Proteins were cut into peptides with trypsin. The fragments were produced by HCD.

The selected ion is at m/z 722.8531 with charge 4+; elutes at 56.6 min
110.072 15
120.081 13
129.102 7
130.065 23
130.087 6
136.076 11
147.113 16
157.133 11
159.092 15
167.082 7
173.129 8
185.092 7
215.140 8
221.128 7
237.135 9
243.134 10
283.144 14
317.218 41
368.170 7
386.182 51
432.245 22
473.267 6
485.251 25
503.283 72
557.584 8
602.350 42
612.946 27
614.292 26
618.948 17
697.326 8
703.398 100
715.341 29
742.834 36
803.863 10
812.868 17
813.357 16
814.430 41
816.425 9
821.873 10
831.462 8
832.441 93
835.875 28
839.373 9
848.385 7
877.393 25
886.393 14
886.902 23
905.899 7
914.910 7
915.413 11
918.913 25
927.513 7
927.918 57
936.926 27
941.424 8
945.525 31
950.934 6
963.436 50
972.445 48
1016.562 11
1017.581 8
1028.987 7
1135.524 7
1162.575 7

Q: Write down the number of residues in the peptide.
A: 25 amino acid residues.

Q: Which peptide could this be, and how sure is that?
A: TFHVETPEEREEWTTAIQ(deam)TVADGLK
Confidence in the match: very strong, 99%

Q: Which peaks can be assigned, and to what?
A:
- immonium H, 110.072
- immonium F, 120.081
- y1-H2O, 129.102
- y1-NH3, 130.087
- y1, 147.113
- immonium W, 159.092
- IQ(deam)-CO internal, 215.140
- a2, 221.128
- HV internal, 237.135
- IQ(deam) internal, 243.134
- y3, 317.218
- b3-H2O, 368.170
- b3, 386.182
- y4, 432.245
- y9++, 473.267
- b4, 485.251
- y5, 503.283
- b13+++, 557.584
- y6, 602.350
- b5, 614.292
- b6-H2O, 697.326
- y7, 703.398
- b6, 715.341
- b12++, 742.834
- y8-H2O, 814.430
- y8, 832.441
- b13++, 835.875
- b14-H2O++, 877.393
- b14++, 886.393
- b14++ 13C, 886.902
- y9-H2O, 927.513
- b15-H2O++, 927.918
- b15++, 936.926
- y9, 945.525
- b16-H2O++, 963.436
- b16++, 972.445
- y10, 1016.562
- b17++, 1028.987
- b19-NH3++, 1135.524

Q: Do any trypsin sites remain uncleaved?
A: Yes, 1: after R10.

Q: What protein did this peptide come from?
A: RAC-alpha serine/threonine-protein kinase (AKT1, P31749), residues 87 to 111.

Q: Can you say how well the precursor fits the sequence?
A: Theoretical m/z = 722.8542, thus error = -1.5 ppm.

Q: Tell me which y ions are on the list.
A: y1, y3, y4, y5, y6, y7, y8, y9 and y10.